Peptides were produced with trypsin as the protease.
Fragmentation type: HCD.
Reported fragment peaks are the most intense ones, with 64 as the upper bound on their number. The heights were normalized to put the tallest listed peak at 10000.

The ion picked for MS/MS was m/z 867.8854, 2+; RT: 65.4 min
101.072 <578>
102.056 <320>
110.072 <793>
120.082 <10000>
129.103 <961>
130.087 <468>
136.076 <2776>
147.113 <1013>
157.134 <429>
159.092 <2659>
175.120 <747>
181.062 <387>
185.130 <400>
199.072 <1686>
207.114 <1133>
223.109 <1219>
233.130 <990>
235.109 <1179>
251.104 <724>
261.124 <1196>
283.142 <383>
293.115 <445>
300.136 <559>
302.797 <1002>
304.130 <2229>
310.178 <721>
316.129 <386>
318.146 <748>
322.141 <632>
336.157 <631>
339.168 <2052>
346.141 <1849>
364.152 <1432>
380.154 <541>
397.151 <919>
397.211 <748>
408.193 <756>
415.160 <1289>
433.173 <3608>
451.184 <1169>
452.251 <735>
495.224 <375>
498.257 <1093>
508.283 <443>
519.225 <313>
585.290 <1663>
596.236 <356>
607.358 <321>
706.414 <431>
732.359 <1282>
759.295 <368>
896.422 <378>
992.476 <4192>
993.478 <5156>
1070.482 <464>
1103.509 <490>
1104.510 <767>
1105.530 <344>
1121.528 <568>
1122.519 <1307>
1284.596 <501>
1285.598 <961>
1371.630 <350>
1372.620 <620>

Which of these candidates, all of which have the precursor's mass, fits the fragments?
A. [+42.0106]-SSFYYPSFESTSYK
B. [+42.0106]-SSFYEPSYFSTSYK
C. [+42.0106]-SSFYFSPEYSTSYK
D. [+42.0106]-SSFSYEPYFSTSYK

Final answer: D, [+42.0106]-SSFSYEPYFSTSYK. The counts of b and y ions that match are 7 for A, 8 for B, 7 for C and 11 for D.

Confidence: confident
Ions assigned: 102.056: a1, 120.082: imm F, 129.103: y1-H2O, 130.087: y1-NH3, 136.076: imm Y, 147.113: y1, 199.072: b2-H2O, 207.114: internal SF-CO, 223.109: internal SY-CO, 233.130: internal PY-CO, 235.109: internal SF, 251.104: internal SY, 261.124: internal PY, 293.115: internal YE, 304.130: internal SFS-H2O, 310.178: y2, 322.141: internal SFS, 336.157: a3, 346.141: b3-H2O, 364.152: b3, 397.211: y3, 408.193: internal PYF, 433.173: b4-H2O, 451.184: b4, 495.224: internal PYFS, 498.257: y4, 585.290: y5, 596.236: b5-H2O, 732.359: y6, 992.476: y8, 993.478: y8 M+1, 1103.509: y9-H2O, 1121.528: y9, 1284.596: y10